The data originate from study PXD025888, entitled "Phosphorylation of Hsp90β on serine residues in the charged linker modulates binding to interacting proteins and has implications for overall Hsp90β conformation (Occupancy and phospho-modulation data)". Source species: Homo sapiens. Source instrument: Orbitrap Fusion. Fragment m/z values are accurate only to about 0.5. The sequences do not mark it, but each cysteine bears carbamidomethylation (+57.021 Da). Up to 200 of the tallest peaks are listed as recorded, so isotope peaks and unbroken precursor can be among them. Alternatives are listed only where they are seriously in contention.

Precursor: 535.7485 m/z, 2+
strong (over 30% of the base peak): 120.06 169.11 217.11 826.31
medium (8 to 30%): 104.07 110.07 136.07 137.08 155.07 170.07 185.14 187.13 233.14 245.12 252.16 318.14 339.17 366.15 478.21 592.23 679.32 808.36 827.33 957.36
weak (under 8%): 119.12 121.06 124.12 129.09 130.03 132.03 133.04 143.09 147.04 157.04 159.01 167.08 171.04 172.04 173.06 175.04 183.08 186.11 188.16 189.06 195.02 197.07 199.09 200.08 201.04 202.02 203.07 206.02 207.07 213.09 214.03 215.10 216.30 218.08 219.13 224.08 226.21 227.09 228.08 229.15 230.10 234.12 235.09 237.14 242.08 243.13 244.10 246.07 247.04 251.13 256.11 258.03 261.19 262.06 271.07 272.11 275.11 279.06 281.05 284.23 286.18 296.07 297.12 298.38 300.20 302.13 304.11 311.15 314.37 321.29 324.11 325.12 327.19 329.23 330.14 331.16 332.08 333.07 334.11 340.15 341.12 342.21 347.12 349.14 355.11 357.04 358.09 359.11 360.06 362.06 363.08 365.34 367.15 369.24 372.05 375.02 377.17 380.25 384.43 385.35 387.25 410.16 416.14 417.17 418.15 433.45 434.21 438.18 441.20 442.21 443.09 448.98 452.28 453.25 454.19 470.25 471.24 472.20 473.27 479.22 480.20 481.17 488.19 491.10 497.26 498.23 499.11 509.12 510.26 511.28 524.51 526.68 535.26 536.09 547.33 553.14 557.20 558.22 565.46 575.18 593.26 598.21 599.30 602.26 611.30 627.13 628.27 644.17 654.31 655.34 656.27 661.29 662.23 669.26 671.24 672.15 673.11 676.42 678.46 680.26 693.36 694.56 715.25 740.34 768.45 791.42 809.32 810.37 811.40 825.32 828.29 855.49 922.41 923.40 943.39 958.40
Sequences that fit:
1. LMFSNCYK(+8.01)	99%
Elemental formula: C41[13C]6H71N9[15N]2O13S2
Calculated mass: 1069.4816 Da
Error: +0.8 ppm
Assignments:
m/z 104.07: imm M
m/z 120.06: imm F
m/z 136.07: imm Y
m/z 137.08: y1-18
m/z 155.07: y1
m/z 217.11: a2
m/z 245.12: b2
m/z 318.14: y2
m/z 478.21: y3
m/z 592.23: y4
m/z 679.32: y5
m/z 680.26: y5 isotope
m/z 808.36: y6-18
m/z 826.31: y6
m/z 827.33: y6 isotope
m/z 957.36: y7
m/z 958.40: y7 isotope